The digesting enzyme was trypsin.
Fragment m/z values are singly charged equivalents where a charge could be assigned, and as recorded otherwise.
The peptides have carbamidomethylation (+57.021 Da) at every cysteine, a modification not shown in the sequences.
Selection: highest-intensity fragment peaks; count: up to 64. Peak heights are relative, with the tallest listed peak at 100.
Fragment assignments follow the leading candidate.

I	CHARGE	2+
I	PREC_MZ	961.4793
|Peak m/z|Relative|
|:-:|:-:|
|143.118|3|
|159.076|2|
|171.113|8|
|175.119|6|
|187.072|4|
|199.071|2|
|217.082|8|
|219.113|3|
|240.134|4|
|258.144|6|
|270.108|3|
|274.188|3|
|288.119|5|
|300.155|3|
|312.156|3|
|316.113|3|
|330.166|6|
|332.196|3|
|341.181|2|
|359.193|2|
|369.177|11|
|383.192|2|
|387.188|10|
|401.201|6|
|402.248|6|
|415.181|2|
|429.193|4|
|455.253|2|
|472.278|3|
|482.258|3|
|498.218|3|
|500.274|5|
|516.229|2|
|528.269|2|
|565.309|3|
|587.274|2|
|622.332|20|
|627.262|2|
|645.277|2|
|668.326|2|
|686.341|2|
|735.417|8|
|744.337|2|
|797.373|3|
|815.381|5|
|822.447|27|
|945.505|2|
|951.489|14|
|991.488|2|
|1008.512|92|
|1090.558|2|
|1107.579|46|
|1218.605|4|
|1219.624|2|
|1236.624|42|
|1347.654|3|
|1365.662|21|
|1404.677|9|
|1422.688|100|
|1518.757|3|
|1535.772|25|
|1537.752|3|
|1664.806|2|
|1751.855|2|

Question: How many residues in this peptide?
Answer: 18 residues long.

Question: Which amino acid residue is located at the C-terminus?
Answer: R = arginine.

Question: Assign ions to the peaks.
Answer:
143.118 a2
159.076 int(AS)
171.113 b2
175.119 y1
187.072 int(GE)
199.071 int(SE-18)
217.082 int(SE)
240.134 b3-18
258.144 b3
270.108 int(ASE-18)
274.188 y2
288.119 int(ASE)
300.155 int(ELG)
312.156 int(SEL-18)
316.113 int(GEE)
330.166 int(SEL)
359.193 a4
369.177 b4-18
387.188 b4
401.201 int(ASEL)
402.248 y3
415.181 int(GEEV)
472.278 a5
482.258 b5-18
500.274 b5
565.309 y4
622.332 y5
668.326 b7-18
686.341 b7
735.417 y6
797.373 b8-18
815.381 b8
822.447 y7
951.489 y8
991.488 y9-17
1008.512 y9
1090.558 y10-17
1107.579 y10
1218.605 y11-18
1236.624 y11
1347.654 y12-18
1365.662 y12
1404.677 y13-18
1422.688 y13
1518.757 y14-17
1535.772 y14
1664.806 y15
1751.855 y16

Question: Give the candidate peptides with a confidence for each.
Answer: VASELGEEVGESIGYQVR
P(correct): 99%